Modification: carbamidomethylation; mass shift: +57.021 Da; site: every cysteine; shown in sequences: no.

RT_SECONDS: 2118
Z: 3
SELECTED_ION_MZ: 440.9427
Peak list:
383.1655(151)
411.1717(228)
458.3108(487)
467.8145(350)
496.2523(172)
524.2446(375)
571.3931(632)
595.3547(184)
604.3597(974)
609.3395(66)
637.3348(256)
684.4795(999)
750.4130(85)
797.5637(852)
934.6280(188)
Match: IGSEHLLLGLLR (0.90)
Modified residues: none
Calculated mass: 1319.7925 Da
Precursor error: +10.4 ppm
Bond coverage: 6 of 11
Residues the ladder does not order: G2-E4, G9-R12
Ions assigned: y_4 at 458.31; y_8 2+ at 467.81; a_5 at 496.25; b_5 at 524.24; y_5 at 571.39; y_11-H2O 2+ at 595.35; y_11 2+ at 604.36; a_6 at 609.34; b_6 at 637.33; y_6 at 684.48; b_7 at 750.41; y_7 at 797.56; y_8 at 934.63

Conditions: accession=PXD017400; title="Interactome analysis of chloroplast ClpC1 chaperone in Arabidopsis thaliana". Sampled organism(s): Arabidopsis thaliana. Digested with trypsin. Source instrument: Q Exactive.